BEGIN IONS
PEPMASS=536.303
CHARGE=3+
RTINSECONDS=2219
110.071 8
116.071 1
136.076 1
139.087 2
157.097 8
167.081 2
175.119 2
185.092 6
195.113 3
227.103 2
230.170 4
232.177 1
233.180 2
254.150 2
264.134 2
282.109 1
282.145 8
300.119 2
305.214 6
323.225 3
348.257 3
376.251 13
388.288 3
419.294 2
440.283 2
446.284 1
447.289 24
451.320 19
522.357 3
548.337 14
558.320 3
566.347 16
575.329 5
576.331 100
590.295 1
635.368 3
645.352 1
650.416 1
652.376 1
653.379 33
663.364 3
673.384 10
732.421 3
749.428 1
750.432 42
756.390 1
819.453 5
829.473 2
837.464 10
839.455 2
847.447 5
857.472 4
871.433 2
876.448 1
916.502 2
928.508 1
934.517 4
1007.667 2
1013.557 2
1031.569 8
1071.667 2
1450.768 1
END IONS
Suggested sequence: (+304.21)-AAEPPSPSDK(+304.21)
Estimated confidence: almost certain
Also possible: none
Mods: a TMTpro tag on the N-terminus and a TMTpro tag on K10
Monoisotopic mass: 1605.8859 Da
Intensity explained: 85%
Protein match: ATP-dependent RNA helicase SUPV3L1, mitochondrial (Supv3l1, Q5EBA1)
Protein positions: 717-726
Species: Rattus norvegicus
Order not fixed by the main ion series: none
Interpreted peaks: 451.32 -> y1, 566.35 -> y2, 653.38 -> y3, 750.43 -> y4, 837.46 -> y5, 934.52 -> y6, 1031.57 -> y7, 376.25 -> b1, 447.29 -> b2, 576.33 -> b3, 673.38 -> b4, 857.47 -> b6, 635.37 -> y3-H2O, 732.42 -> y4-H2O, 819.45 -> y5-H2O, 916.50 -> y6-H2O, 1013.56 -> y7-H2O, 558.32 -> b3-H2O, 839.46 -> b6-H2O, 348.26 -> a1, 419.29 -> a2, 548.34 -> a3, 829.47 -> a6, 157.10 -> int. PS-CO, 167.08 -> int. PS-H2O, 185.09 -> int. PS, 195.11 -> int. PP, 227.10 -> int. EP, 264.13 -> int. PPS-H2O, 282.11 -> int. PSD-H2O, 282.15 -> int. PPS, 300.12 -> int. PSD, 305.21 -> whole tag

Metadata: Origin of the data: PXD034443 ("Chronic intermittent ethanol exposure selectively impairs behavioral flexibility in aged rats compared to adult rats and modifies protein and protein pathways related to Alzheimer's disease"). Species of origin: Rattus norvegicus. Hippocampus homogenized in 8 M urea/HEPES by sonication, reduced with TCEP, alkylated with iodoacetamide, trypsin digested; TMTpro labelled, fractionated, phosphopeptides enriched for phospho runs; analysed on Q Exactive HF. Experimental condition: material: hippocampus; time: young adult (8 weeks old at start); tmt mix: ethanol gavage and water gavage rats; fraction: 18. Cleaved with trypsin. Note that the instrument was Q Exactive HF.